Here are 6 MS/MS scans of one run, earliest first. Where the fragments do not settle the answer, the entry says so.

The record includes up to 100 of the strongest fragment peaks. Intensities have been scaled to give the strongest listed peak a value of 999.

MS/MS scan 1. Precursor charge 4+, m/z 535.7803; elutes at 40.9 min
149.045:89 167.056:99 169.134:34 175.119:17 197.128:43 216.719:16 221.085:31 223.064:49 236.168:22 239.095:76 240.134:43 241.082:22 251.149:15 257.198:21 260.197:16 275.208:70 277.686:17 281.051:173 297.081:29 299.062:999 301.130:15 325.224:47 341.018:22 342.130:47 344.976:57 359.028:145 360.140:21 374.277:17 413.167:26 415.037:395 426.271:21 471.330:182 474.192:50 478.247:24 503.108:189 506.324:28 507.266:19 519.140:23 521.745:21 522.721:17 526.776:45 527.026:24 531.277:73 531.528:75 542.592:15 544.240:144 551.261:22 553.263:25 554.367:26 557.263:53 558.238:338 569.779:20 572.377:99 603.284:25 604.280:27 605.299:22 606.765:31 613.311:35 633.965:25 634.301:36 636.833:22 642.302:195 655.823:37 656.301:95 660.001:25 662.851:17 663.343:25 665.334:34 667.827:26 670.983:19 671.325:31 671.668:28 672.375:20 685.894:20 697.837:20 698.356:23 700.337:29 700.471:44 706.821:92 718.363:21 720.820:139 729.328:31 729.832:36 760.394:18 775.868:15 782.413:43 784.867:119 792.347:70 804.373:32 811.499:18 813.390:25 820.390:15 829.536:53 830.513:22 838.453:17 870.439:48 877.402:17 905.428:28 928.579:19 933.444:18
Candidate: S(+79.97)ETAPAAPAAPAPVEKTPVKK
Match confidence: 0.20
Other possibilities: SET(+79.97)APAAPAAPAPVEKTPVKK (prob. 0.05)
Assigned peaks (top candidate): 275.208 = y2 | 374.277 = y3 | 471.330 = y4 | 236.168 = y4^2 | 572.377 = y5 | 700.471 = y6 | 928.579 = y8 | 784.867 = b16^2 | 933.444 = b19^2 | 665.334 = b20^3 | 257.198 = y2-H2O | 554.367 = y5-H2O | 277.686 = y5-H2O^2 | 811.499 = y7-H2O | 775.868 = b16-H2O^2 | 531.277 = parent-H2O^4 | 531.528 = parent-NH3^4

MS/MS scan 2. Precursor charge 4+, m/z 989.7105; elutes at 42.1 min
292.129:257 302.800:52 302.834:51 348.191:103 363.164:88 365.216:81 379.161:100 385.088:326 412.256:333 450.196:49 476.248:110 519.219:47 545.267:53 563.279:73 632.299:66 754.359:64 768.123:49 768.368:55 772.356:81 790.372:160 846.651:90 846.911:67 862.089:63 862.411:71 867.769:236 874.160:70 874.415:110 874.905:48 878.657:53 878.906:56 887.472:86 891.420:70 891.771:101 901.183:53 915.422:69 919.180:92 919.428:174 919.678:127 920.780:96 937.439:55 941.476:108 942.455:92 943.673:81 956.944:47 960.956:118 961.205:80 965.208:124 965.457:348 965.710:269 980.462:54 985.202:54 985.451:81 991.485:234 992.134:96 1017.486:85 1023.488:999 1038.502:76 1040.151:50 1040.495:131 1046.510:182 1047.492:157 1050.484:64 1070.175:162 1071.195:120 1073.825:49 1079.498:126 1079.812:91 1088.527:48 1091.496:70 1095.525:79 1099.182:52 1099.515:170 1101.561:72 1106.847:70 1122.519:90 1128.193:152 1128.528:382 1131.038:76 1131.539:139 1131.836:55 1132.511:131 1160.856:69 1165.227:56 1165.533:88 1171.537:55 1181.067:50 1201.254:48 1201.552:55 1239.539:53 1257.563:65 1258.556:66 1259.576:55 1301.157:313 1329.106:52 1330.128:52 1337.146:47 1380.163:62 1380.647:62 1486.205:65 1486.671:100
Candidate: IAYQSSAS(+79.97)PPDSAPGSVANGHGGGRSQHTVDTTSSVPAPK
Match confidence: 0.70
Other possibilities: IAYQSS(+79.97)ASPPDSAPGSVANGHGGGRSQHTVDTTSSVPAPK (prob. 0.10)
From protein: Ubiquitin-associated protein 2 (Ubap2, Q91VX2) | Location: 627-666
Assigned peaks (top candidate): 412.256 = y4 | 887.472 = y9 | 1101.561 = y11 | 941.476 = y19^2 | 1038.502 = y21^2 | 1095.525 = y22^2 | 1131.038 = y23^2 | 754.359 = y23^3 | 1301.157 = y27^2 | 867.769 = y27^3 | 891.420 = y28^3 | 1380.163 = y29^2 | 1486.205 = y31^2 | 1023.488 = y32^3 | 1131.836 = y35^3 | 1160.856 = y36^3 | 943.673 = y38^4 | 348.191 = b3 | 476.248 = b4 | 563.279 = b5 | 1201.552 = b25^2 | 985.451 = b30^3 | 1122.519 = y23-NH3^2 | 545.267 = b5-H2O | 632.299 = b6-H2O | 790.372 = b8-H3PO4 | 1099.515 = b11-H3PO4 | 1257.563 = b13-H3PO4 | 1017.486 = b22-H3PO4^2 | 965.208 = parent-H3PO4^4 | 985.202 = parent-H2O^4 | 363.164 = int AYQ | 365.216 = int VPAP | 379.161 = int YQS | 450.196 = int AYQS | 965.457 = parent-H3PO4^4 isotope | 965.710 = parent-H3PO4^4 2nd isotope | 1131.539 = y23^2 isotope

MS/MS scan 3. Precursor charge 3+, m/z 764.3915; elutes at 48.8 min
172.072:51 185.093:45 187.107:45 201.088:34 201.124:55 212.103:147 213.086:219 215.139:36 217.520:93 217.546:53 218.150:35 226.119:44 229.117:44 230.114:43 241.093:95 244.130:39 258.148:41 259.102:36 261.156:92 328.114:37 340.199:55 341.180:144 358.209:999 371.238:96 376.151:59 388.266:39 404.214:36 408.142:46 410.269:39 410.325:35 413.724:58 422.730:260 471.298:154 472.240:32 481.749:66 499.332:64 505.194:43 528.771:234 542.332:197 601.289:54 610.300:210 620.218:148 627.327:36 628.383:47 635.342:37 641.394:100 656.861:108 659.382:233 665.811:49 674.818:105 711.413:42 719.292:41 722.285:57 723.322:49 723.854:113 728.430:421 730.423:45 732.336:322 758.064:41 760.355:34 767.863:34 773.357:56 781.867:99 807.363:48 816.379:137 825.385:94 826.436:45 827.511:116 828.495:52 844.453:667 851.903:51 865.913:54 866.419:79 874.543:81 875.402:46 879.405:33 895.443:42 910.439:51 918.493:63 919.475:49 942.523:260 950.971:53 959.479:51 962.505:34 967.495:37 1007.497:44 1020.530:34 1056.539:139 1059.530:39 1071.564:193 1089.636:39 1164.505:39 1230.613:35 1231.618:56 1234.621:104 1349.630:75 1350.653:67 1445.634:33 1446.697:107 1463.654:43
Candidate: RTIKETDPDYEDVSVALPNK picked at isotope +1
Match confidence: 0.99
Mods: none | Elemental formula: C99H160N26O36 | Theoretical neutral mass: 2289.1489 Da | Share of listed intensity explained: 74% | From protein: YEATS domain-containing protein 2 (Yeats2, Q3TUF7) | Location: 6-25
Assigned peaks: 261.156 = y2 | 358.209 = y3 | 471.298 = y4 | 542.332 = y5 | 641.394 = y6 | 728.430 = y7 | 827.511 = y8 | 942.523 = y9 | 1071.564 = y10 | 1234.621 = y11 | 1446.697 = y13 | 723.854 = y13^2 | 371.238 = b3 | 499.332 = b4 | 628.383 = b5 | 844.453 = b7 | 422.730 = b7^2 | 1056.539 = b9 | 528.771 = b9^2 | 610.300 = b10^2 | 674.818 = b11^2 | 1463.654 = b12 | 732.336 = b12^2 | 781.867 = b13^2 | 825.385 = b14^2 | 910.439 = b16^2 | 244.130 = y2-NH3 | 340.199 = y3-H2O | 341.180 = y3-NH3 | 711.413 = b6-H2O | 826.436 = b7-H2O | 413.724 = b7-H2O^2 | 601.289 = b10-H2O^2 | 665.811 = b11-H2O^2 | 1445.634 = b12-H2O | 723.322 = b12-H2O^2 | 773.357 = b13-NH3^2 | 816.379 = b14-H2O^2 | 865.913 = b15-H2O^2 | 866.419 = b15-NH3^2 | 758.064 = parent-H2O^3 | 185.093 = int DP-CO | 187.107 = int VS | 212.103 = int PN | 213.086 = int DP | 215.139 = int TI | 328.114 = int DPD | 376.151 = int PDY | 408.142 = int DYE | 505.194 = int PDYE | 620.218 = int PDYED | 719.292 = int PDYEDV

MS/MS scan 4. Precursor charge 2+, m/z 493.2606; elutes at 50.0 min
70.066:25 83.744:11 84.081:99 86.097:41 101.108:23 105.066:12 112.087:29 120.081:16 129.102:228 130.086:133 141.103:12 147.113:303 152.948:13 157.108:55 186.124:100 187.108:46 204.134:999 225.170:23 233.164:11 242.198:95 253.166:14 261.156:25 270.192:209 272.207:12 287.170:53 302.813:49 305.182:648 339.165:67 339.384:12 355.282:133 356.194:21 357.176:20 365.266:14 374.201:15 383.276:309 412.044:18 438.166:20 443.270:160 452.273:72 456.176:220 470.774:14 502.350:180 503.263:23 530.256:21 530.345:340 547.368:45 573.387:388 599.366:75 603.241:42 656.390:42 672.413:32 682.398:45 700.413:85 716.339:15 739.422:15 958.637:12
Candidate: RLLFC(+47.98)TGK
Match confidence: 0.45
Other possibilities: RLIFC(+47.98)TGK (prob. 0.45)
Assigned peaks (top candidate): 147.113 = y1 | 204.134 = y2 | 305.182 = y3 | 456.176 = y4 | 603.241 = y5 | 270.192 = b2 | 383.276 = b3 | 530.345 = b4 | 129.102 = y1-H2O | 130.086 = y1-NH3 | 186.124 = y2-H2O | 187.108 = y2-NH3 | 287.170 = y3-H2O | 438.166 = y4-H2O | 253.166 = b2-NH3 | 365.266 = b3-H2O | 242.198 = a2 | 355.282 = a3 | 502.350 = a4 | 84.081 = imm(K-NH3) | 86.097 = imm(L/I) | 101.108 = imm(K) | 112.087 = imm(R-NH3) | 120.081 = imm(F)

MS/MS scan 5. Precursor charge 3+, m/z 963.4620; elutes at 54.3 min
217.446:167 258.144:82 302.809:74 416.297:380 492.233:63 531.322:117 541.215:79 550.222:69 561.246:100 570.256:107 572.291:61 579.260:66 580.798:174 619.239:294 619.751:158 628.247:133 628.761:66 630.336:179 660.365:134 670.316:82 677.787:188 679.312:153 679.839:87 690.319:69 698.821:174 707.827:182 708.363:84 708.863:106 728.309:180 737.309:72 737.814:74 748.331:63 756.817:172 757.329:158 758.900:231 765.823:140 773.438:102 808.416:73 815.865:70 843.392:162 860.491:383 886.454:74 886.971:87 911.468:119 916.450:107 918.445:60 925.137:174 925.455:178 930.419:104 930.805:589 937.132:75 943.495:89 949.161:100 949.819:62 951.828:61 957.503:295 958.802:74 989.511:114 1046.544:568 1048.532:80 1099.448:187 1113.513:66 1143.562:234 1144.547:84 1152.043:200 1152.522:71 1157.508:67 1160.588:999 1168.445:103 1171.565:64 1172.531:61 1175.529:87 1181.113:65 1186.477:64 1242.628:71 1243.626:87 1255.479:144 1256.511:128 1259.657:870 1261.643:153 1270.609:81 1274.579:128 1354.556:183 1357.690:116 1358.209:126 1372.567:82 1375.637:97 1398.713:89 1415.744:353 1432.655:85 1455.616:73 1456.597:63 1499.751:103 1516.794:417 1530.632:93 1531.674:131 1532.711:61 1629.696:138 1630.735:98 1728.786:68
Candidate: NAT(+79.97)TRETSSASSVTGVVNGESLEDIRK
Match confidence: 0.40
Other possibilities: NATTRETS(+79.97)SASSVTGVVNGESLEDIRK (prob. 0.20); NATT(+79.97)RETSSASSVTGVVNGESLEDIRK (prob. 0.15); NATTRET(+79.97)SSASSVTGVVNGESLEDIRK (prob. 0.10)
From protein: Protein HIRA (Hira, Q61666) | Location: 417-443
Assigned peaks (top candidate): 416.297 = y3 | 531.322 = y4 | 660.365 = y5 | 773.438 = y6 | 860.491 = y7 | 989.511 = y8 | 1046.544 = y9 | 1160.588 = y10 | 580.798 = y10^2 | 1259.657 = y11 | 630.336 = y11^2 | 1415.744 = y13 | 1516.794 = y14 | 758.900 = y14^2 | 1261.643 = y24^2 | 1099.448 = b10 | 550.222 = b10^2 | 1186.477 = b11 | 1372.567 = b13 | 737.309 = b14^2 | 1530.632 = b15 | 765.823 = b15^2 | 1629.696 = b16 | 1728.786 = b17 | 1143.562 = y10-NH3 | 572.291 = y10-NH3^2 | 1242.628 = y11-NH3 | 1398.713 = y13-NH3 | 1499.751 = y14-NH3 | 886.454 = y17-H2O^2 | 843.392 = b8-H3PO4 | 930.419 = b9-H3PO4 | 541.215 = b10-H2O^2 | 1168.445 = b11-H2O | 1175.529 = b12-H3PO4 | 1255.479 = b12-H2O | 628.247 = b12-H2O^2 | 1274.579 = b13-H3PO4 | 1354.556 = b13-H2O | 677.787 = b13-H2O^2 | 1375.637 = b14-H3PO4 | 1455.616 = b14-H2O | 1456.597 = b14-NH3 | 728.309 = b14-H2O^2 | 1432.655 = b15-H3PO4 | 756.817 = b15-H2O^2 | 930.805 = parent-H3PO4^3 | 258.144 = int VTG | 737.814 = b14^2 isotope | 1243.626 = y11-NH3 isotope

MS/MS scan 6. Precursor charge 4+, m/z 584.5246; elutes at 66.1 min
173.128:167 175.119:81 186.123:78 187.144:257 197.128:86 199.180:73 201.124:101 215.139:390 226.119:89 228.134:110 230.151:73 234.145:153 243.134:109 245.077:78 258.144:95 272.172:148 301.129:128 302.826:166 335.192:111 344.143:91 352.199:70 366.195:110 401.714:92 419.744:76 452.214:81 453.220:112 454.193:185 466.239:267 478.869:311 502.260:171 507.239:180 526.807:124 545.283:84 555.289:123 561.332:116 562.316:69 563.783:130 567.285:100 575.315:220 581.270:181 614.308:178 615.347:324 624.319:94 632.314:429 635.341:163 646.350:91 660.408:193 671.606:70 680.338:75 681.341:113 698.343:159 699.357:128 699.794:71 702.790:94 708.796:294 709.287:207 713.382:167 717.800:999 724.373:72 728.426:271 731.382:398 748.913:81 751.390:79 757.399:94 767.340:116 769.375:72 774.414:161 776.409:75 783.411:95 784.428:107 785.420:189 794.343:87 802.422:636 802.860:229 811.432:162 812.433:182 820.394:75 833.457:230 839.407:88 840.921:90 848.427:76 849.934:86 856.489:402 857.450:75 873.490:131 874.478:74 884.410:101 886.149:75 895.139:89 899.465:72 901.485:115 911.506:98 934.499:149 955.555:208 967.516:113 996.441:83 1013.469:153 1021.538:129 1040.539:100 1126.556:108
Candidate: QRPYSVAVPAFSQGLDDYGAR and a calcium ion in place of two protons (+37.947 Da), position not fixed by the fragments
Match confidence: 0.40
Assigned peaks: 175.119 = y1 | 466.239 = y4 | 581.270 = y5 | 717.800 = y13^2 | 767.340 = y14^2 | 802.860 = y15^2 | 545.283 = b4 | 632.314 = b5 | 731.382 = b6 | 366.195 = b6^2 | 802.422 = b7 | 401.714 = b7^2 | 901.485 = b8 | 708.796 = y13-H2O^2 | 709.287 = y13-NH3^2 | 794.343 = y15-NH3^2 | 614.308 = b5-H2O | 873.490 = a8 | 258.144 = int SVA

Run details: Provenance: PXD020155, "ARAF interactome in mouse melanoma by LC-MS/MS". The sample under study is from Mus musculus. Recorded for this sample: strain: NRAS-mutated mouse melanoma cells; material: cultured melanoma cells; medium: HAM F-12 with 10% fetal bovine serum; extract: anti-ARAF immunoprecipitation, on-bead tryptic digest. Proteins were subjected to digestion with trypsin. The fragmentation method was HCD, and the measurements were made on Q Exactive HF-X.